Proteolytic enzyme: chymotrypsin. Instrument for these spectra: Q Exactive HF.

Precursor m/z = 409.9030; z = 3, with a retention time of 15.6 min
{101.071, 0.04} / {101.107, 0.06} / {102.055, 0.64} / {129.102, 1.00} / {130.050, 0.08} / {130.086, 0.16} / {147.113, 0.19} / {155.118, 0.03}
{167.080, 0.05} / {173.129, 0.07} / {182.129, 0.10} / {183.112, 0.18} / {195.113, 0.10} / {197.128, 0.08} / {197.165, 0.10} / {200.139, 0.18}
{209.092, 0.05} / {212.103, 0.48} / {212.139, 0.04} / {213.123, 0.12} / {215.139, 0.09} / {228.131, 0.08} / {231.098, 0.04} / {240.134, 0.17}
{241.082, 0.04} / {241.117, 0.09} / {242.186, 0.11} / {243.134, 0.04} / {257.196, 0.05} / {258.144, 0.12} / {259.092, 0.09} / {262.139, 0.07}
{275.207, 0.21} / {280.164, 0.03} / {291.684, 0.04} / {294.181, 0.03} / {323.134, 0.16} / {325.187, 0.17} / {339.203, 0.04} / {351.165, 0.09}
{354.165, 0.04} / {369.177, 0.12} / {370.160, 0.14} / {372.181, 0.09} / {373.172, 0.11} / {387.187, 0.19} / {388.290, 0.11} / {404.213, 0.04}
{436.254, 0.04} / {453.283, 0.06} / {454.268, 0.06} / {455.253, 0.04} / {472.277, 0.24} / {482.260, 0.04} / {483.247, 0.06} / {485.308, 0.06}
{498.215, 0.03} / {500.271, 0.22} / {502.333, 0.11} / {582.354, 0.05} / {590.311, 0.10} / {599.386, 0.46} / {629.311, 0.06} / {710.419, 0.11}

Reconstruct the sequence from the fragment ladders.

The precursor at m/z 409.9030, charge 3+, has a neutral mass of 1226.687 Da.

y series, read from the C-terminus, beginning at water plus a proton (19.018):
y1 147.113: +128.095 = K
y2 275.207: +128.094 = K
y3 388.290: +113.083 = L/I
y4 502.333: +114.043 = N
y5 599.386: +97.053 = P
Step from the last y ion to MH+: 628.31 = a gap (residues unknown)

Reading the b ions from the N-terminus, with a proton (1.007) as the start:
b2 258.144: +257.137 = a gap that fits E + K, or R + T (order open)
b3 387.187: +129.043 = E
b4 500.271: +113.084 = L/I
b5 629.311: +129.040 = E

Putting the steps together: <gap 257.137>ELEPNLKK. This is not a full sequence. L stands for leucine or isoleucine, which have the same mass.

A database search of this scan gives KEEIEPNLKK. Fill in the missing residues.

257.137 = KE (calculated 257.138)
Whole peptide: calculated 1226.687 Da, measured 1226.687.

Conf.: very strong, 99%
Fragment ions: a1+ at 101.11, immonium E at 102.06, y1-H2O+ at 129.10, y1-NH3+ at 130.09, y1+ at 147.11, b2-H2O+ at 240.13, b2-NH3+ at 241.12, y2-H2O+ at 257.20, b2+ at 258.14, y2+ at 275.21, y5-NH3++ at 291.68, internal PNL at 325.19, b3-H2O+ at 369.18, b3-NH3+ at 370.16, b3+ at 387.19, y3+ at 388.29, internal PNLK at 453.28, a4+ at 472.28, b4-H2O+ at 482.26, b4-NH3+ at 483.25, y4-NH3+ at 485.31, b4+ at 500.27, y4+ at 502.33, y5-NH3+ at 582.35, y5+ at 599.39, b5+ at 629.31, y6-H2O+ at 710.42